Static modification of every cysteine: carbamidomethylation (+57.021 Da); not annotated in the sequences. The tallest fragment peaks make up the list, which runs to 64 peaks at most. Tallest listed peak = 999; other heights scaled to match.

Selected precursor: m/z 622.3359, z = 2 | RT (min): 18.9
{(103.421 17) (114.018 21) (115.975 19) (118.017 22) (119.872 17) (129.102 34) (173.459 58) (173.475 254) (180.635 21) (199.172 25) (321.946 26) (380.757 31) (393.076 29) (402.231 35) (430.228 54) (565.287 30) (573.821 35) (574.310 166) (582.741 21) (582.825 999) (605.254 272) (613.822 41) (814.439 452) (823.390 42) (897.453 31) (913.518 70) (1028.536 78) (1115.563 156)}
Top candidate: KSDVPEQVVSR, probable, 90%
Modifications: none
Calculated mass: 1242.6568 Da
Intensity explained: 29%
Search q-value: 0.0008
From protein: Eukaryotic translation initiation factor 3 subunit B (tif302, B6K7M8)
Protein positions: 181-191
Species: Schizosaccharomyces japonicus
Precursor neutral mass: 1242.657 Da
Stretches of unproven order: P5-R11
Peak identities:
a4	402.231
b4	430.228
precursor-NH3²⁺	613.822
y7	814.439
y8	913.518
y9	1028.536
y10	1115.563

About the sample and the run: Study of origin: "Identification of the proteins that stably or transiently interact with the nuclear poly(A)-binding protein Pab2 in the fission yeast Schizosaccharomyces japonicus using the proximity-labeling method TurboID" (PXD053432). Species: Schizosaccharomyces japonicus. The study asks which proteins stably or transiently associate with the nuclear poly(A)-binding protein Pab2 in fission yeast Schizosaccharomyces japonicus, as part of work on Pab2's role in centromeric heterochromatin. Biotinylated proteins from a strain expressing Pab2-TurboID were compared with those from the untagged parental strain. The sample: material: vegetative cells; genotype: parental strain (untagged); treatment: no bait (parental control); extract: streptavidin enrichment of biotinylated proteins. Enzyme used for proteolysis: trypsin. Fragmentation by HCD; spectra measured on Orbitrap Fusion.